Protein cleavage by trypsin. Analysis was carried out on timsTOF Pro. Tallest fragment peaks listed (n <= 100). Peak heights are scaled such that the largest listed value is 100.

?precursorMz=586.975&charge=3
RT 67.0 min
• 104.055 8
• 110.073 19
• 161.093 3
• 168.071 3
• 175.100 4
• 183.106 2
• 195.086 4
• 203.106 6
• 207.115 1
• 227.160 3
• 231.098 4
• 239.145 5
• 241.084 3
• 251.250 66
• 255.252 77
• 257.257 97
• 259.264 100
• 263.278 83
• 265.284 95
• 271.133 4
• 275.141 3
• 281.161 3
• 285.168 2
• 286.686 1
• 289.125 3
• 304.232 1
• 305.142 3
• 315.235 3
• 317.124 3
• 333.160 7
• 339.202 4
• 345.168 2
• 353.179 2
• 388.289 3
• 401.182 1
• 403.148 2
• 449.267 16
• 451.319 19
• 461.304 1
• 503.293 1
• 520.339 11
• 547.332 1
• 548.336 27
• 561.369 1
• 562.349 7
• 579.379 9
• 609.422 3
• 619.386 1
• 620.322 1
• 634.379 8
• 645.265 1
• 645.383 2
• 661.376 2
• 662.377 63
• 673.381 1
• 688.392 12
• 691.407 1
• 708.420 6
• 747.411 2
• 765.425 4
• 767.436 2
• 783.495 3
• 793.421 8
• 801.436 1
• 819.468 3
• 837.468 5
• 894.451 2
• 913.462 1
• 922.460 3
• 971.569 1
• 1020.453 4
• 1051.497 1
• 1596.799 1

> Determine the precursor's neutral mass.
1757.903 Da; that is (m/z − 1.00728) times 3.

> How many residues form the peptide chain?
A total of 10 residues.

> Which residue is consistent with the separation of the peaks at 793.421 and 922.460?
The spacing comes out at 129.039. That corresponds to glutamate (E), residue mass 129.043.

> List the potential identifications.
{"(tmtpro)-SGVNMEEEQK(tmtpro)": 0.99}

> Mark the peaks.
y1 +K(tmtpro)	451.319
y2 +Q	579.379
y3 +E	708.420
y4 +E	837.468
b2 +(tmtpro)-SG	449.267
b3 +V	548.336
b4 +N	662.377
b5 +M	793.421
b6 +E	922.460
b7 +E	1051.497
y2-H2O	561.369
y2-NH3	562.349
a3	520.339
a4	634.379
a5	765.425

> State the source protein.
Alpha-mannosidase (Man2a1, A0A8C2LPL6), residues 988 to 997 (other genes whose proteins hold it: 1).

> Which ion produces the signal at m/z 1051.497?
Ion: b7. m/z: 1051.497. Corresponds to the first 7 residues (SGVNMEE), charge 1+.

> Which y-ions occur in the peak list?
y1, y2, y3 and y4.